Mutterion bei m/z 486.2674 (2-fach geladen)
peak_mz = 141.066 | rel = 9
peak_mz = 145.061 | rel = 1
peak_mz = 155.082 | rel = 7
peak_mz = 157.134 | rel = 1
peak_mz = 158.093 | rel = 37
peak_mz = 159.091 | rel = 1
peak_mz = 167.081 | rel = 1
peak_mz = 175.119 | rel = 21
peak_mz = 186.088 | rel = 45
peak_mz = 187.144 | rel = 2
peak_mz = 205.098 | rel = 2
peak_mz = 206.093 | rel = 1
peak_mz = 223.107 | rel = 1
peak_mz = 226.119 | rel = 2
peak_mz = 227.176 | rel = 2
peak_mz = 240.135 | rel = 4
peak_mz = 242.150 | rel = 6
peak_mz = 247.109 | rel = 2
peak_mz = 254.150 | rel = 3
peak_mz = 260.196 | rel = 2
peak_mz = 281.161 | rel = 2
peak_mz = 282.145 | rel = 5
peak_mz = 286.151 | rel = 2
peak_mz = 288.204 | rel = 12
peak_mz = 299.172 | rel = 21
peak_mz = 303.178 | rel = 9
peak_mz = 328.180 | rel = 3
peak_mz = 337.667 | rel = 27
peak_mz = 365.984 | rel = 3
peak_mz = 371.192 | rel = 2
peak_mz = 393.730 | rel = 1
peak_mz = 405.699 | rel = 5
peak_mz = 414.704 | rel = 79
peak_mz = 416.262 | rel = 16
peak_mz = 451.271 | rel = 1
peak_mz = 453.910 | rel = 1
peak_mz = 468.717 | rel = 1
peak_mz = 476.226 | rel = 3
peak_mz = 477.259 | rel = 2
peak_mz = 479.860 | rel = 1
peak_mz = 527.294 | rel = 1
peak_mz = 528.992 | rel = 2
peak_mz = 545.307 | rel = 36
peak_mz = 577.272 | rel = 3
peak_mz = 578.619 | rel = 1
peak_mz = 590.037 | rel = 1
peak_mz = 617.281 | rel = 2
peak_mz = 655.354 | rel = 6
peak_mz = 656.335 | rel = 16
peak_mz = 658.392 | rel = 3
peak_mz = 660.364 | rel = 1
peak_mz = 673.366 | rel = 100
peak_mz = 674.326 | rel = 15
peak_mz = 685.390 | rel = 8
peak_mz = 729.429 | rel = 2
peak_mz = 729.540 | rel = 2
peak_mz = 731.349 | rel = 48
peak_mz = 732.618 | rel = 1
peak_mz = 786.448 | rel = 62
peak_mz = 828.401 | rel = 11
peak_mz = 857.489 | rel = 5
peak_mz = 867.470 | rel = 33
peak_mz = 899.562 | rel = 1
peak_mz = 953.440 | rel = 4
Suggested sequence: NAIQEIQR
Match confidence: confident, 99%
Modified residues: none | Elemental formula: C40H70N14O14 | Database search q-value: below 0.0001 | Residues whose order the peaks leave open: none
Peak identities: 158.093 a2 | 175.119 y1 | 186.088 b2 | 242.150 IQ internal | 281.161 b3-H2O | 282.145 b3-NH3 | 286.151 y2-NH3 | 299.172 b3 | 303.178 y2 | 328.180 y5-H2O++ | 371.192 IQE internal | 393.730 y6++ | 416.262 y3 | 477.259 prec-H2O++ | 527.294 y4-H2O | 545.307 y4 | 655.354 y5-H2O | 656.335 y5-NH3 | 673.366 y5 | 786.448 y6 | 857.489 y7

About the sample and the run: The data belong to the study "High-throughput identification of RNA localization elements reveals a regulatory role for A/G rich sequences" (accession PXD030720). Source organism: Mus musculus. Sample conditions: material: RNA pull-down eluate from differentiated neuronal cell lysate; extract: desthiobiotinylated RNA affinity purification. Peptides were generated by digestion with trypsin. The instrument was Q Exactive HF. Fragment m/z values are singly charged equivalents where a charge could be assigned, and as recorded otherwise.